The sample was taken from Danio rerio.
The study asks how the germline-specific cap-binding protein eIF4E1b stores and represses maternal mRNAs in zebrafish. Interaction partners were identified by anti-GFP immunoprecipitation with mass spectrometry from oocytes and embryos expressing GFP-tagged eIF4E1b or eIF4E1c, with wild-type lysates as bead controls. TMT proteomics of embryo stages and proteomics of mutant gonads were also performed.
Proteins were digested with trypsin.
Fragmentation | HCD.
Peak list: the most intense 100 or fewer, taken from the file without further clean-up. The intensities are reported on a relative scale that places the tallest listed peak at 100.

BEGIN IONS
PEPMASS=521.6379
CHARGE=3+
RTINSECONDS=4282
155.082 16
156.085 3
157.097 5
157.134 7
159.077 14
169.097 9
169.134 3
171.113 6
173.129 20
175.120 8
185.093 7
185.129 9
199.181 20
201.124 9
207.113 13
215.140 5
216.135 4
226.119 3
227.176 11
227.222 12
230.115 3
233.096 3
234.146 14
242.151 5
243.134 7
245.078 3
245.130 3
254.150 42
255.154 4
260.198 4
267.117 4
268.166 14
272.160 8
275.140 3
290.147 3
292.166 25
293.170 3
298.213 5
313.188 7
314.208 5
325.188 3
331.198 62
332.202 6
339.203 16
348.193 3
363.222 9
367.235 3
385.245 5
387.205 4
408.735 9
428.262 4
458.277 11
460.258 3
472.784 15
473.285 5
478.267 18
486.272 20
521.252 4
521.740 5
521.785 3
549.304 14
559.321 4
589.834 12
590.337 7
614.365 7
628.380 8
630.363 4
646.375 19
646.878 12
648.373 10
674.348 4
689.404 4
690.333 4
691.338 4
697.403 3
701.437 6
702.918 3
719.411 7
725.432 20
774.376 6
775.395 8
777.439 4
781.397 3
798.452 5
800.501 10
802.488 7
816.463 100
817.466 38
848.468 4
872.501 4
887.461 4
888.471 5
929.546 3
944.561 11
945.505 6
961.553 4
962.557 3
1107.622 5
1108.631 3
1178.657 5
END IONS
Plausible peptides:
- ASLLAYKPAVAFPSK (99%)
Formula: C75H119N17O19
Calculated monoisotopic mass: 1561.8868 Da
Precursor mass error: +3.2 ppm
Backbone bonds with an ion: 12 of 14
Neutral mass: 1561.892 Da
Peak annotations: 157.097 = y3-H2O++; 157.134 = int(LA-CO); 159.077 = b2; 169.097 = int(PA); 171.113 = int(AV); 173.129 = int(SL-CO); 185.093 = int(PS); 185.129 = int(LA); 199.181 = int(LL-CO); 201.124 = int(SL); 216.135 = y2-H2O; 227.176 = int(LL); 234.146 = y2; 242.151 = int(AVA); 245.130 = int(FP); 254.150 = b3-H2O; 255.154 = b3-H2O isotope; 268.166 = int(PAV); 272.160 = b3; 292.166 = int(YK); 293.170 = int(YK) isotope; 298.213 = int(LLA); 313.188 = y3-H2O; 314.208 = int(SLL); 331.198 = y3; 332.202 = y3 isotope; 339.203 = int(PAVA); 348.193 = int(LAY); 367.235 = b4-H2O; 385.245 = b4; 408.735 = y8++; 460.258 = y4-H2O; 472.784 = y9++; 473.285 = y9++ isotope; 478.267 = y4; 486.272 = int(PAVAF); 549.304 = y5; 589.834 = y11++; 590.337 = y11++ isotope; 630.363 = y6-H2O; 646.375 = y12++; 646.878 = y12++ isotope; 648.373 = y6; 702.918 = y13++; 719.411 = y7; 798.452 = y8-H2O; 816.463 = y8; 817.466 = y8 isotope; 944.561 = y9; 1107.622 = y10; 1108.631 = y10 isotope; 1178.657 = y11